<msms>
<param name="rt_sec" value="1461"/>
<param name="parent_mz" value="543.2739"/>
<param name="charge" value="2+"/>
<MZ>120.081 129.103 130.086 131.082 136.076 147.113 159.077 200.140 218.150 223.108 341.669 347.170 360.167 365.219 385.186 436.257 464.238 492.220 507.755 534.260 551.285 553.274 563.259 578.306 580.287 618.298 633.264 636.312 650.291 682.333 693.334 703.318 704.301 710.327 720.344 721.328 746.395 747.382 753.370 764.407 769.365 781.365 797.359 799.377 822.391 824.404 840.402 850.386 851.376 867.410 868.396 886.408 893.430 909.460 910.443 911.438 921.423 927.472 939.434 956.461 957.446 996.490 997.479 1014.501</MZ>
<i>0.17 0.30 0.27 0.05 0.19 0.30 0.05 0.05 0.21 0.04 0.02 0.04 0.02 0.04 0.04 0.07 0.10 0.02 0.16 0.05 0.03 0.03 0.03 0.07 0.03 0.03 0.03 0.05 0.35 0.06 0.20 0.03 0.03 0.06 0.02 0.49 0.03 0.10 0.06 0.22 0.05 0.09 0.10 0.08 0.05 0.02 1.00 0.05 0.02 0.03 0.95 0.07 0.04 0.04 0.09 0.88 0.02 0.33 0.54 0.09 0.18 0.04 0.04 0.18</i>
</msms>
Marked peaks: 147.113 y1 | 218.150 y2 | 365.219 y3 | 436.257 y4 | 551.285 y5 | 764.407 y7 | 927.472 y8 | 464.238 y8 2+ | 1014.501 y9 | 507.755 y9 2+ | 159.077 b2 | 650.291 b6 | 721.328 b7 | 868.396 b8 | 939.434 b9 | 129.103 y1-H2O | 130.086 y1-NH3 | 200.140 y2-H2O | 746.395 y7-H2O | 747.382 y7-NH3 | 909.460 y8-H2O | 910.443 y8-NH3 | 996.490 y9-H2O | 997.479 y9-NH3 | 633.264 b6-NH3 | 703.318 b7-H2O | 704.301 b7-NH3 | 850.386 b8-H2O | 851.376 b8-NH3 | 921.423 b9-H2O | 131.082 a2 | 693.334 a7 | 840.402 a8 | 911.438 a9 | 492.220 internal YGRD | 120.081 F immonium | 136.076 Y immonium
Best candidate: ASYGRDAFAK (confidence 99%)
Formula: C48H72N14O15; Theoretical neutral mass: 1084.5302 Da; Explained intensity: 84%; Bonds covered: 8 of 9; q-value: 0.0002; Organism: Homo sapiens

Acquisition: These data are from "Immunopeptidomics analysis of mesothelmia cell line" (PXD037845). This one is from Homo sapiens. Digestion enzyme: none used. Run on Orbitrap Fusion.